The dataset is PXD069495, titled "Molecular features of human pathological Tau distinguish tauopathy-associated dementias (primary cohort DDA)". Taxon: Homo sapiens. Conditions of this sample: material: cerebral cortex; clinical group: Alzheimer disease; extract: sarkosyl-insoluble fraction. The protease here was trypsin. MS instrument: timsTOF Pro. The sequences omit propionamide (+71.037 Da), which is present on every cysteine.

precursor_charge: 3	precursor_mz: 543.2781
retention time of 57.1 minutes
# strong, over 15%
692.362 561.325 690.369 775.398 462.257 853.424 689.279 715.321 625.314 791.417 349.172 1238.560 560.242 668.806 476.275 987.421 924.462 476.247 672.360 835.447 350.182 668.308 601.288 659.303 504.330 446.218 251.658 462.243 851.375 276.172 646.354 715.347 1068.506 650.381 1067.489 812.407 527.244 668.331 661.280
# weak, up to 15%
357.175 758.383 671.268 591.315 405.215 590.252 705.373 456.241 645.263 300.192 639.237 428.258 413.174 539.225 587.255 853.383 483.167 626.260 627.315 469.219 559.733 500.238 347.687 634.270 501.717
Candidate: FKEVAEAYEVLSDK
Estimated confidence: almost certain
PTMs: none; Formula: C74H114N16O25; Monoisotopic mass: 1626.8141 Da; Mass error: -1.0 ppm; Bond coverage: 8 of 13; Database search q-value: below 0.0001; Taxon: Homo sapiens
Fragment matches:
| m/z | ion |
|---|---|
| 561.325 | y5 |
| 690.369 | y6 |
| 775.398 | b7 |
| 462.257 | y4 |
| 853.424 | y7 |
| 349.172 | y3 |
| 924.462 | y8 |
| 672.360 | y6-H2O |
| 276.172 | b2 |
| 1067.489 | b9 |
| 668.331 | y12-NH3²⁺ |
| 758.383 | b7-NH3 |
| 405.215 | b3 |
| 300.192 | int(VLS) |